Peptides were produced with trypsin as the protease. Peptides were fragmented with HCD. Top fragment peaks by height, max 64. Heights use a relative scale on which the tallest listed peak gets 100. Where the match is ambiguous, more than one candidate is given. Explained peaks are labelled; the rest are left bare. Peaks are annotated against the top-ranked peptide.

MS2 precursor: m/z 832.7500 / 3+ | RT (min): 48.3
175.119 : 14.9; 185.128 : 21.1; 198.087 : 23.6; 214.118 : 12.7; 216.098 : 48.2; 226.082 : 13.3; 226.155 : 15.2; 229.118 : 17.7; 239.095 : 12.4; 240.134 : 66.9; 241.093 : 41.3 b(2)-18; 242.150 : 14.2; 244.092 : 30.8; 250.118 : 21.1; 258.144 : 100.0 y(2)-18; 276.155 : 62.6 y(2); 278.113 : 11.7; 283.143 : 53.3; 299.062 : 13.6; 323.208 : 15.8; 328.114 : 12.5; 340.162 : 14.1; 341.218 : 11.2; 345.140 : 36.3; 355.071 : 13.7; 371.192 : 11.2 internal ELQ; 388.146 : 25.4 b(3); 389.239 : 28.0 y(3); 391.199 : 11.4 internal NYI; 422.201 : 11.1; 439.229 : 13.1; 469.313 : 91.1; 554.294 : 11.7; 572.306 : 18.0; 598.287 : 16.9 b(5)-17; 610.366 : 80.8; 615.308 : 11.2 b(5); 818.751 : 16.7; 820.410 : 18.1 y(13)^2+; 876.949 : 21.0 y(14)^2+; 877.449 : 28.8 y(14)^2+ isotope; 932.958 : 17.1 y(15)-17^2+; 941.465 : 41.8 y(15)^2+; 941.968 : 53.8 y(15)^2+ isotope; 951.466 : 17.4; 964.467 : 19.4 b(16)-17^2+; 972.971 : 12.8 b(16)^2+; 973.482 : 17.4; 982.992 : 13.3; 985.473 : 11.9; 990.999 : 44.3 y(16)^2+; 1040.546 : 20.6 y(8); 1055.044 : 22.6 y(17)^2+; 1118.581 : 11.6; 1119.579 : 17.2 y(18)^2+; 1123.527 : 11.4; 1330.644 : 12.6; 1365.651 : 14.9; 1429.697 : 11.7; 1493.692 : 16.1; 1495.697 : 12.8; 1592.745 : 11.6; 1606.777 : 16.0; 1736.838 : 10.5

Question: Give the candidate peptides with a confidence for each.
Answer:
1. [Carbamyl]-TNEKVELQELNDRFANYIEK (99%)

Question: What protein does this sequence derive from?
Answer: Desmin (DES, P17661), residues 106 to 125.